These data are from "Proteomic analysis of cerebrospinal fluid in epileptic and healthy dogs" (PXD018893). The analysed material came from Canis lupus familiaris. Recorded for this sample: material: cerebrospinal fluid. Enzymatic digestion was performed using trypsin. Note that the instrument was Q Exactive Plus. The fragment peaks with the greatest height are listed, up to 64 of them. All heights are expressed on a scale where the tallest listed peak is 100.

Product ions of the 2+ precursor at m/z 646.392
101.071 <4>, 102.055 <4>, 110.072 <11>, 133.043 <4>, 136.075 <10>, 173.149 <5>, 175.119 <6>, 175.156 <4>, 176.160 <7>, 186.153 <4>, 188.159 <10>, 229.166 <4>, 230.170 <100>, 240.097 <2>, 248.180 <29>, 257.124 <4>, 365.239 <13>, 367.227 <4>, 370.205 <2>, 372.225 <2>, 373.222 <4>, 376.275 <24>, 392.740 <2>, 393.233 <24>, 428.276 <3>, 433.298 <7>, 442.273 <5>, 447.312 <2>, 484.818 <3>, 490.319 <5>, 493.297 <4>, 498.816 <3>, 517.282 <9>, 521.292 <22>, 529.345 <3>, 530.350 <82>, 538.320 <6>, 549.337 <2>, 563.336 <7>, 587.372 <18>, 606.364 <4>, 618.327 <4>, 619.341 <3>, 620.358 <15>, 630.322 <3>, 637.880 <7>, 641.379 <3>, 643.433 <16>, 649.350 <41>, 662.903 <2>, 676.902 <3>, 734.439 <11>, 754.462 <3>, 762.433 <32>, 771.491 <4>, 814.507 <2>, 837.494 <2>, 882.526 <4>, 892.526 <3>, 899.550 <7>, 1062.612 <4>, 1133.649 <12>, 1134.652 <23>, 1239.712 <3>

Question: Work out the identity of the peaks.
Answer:
* 376.275 = y1
* 433.298 = y2
* 530.350 = y3
* 643.433 = y4
* 771.491 = y5
* 899.550 = y6
* 393.233 = b1
* 521.292 = b2
* 649.350 = b3
* 762.433 = b4
* 754.462 = y5-NH3
* 882.526 = y6-NH3
* 365.239 = a1
* 493.297 = a2
* 734.439 = a4
* 637.880 = parent-NH3++
* 257.124 = int. QQ
* 370.205 = int. QQL
* 101.071 = Imm-Q
* 136.075 = Imm-Y
* 230.170 = cleaved tag

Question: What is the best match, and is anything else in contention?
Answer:
* [TMT6plex]-YQQLPGK[TMT6plex] (almost certain)

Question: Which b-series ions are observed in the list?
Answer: b1, b2, b3 and b4.